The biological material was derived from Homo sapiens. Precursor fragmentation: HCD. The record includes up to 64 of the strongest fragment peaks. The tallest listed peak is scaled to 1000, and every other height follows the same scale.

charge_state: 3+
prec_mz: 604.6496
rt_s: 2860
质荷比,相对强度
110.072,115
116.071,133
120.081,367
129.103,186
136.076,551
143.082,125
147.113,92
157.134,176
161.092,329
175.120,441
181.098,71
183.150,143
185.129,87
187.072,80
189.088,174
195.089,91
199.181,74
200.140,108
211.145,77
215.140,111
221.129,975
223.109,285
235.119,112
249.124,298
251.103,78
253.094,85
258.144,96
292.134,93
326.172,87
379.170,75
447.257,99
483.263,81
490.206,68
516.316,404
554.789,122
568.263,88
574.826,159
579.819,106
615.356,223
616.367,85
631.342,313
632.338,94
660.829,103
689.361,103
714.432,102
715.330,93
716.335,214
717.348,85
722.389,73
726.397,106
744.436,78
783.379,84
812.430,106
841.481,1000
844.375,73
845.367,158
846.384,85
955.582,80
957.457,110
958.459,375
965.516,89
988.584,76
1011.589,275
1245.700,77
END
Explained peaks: 175.120 is y_1 +R | 516.316 is y_4 +LLD | 631.342 is y_5 +D | 841.481 is y_7 +PI | 1011.589 is y_9 +GI | 574.826 is y_10++ +H | 1245.700 is y_11 +P | 812.430 is y_14++ +YQS | 189.088 is b_2 +TS | 722.389 is y_13-NH3++ | 161.092 is a_2 | 326.172 is internal-PID | 110.072 is imm. H | 136.076 is imm. Y
Interpretation: TSYQSPHGIPIDLLDR (99%)
Modified residues: none
Chemical formula: C80H126N22O26
Calculated mass: 1810.9214 Da
Explained intensity: 37%
Backbone bonds with an ion: 8 of 15
Protein match: RuvB-like 2 (RUVBL2, Q9Y230)
Species: Homo sapiens
Neutral mass: 1810.927 Da
Residues the ladder does not order: T1-S2, Y3-S5, G8-I9, P10-I11, L13-D15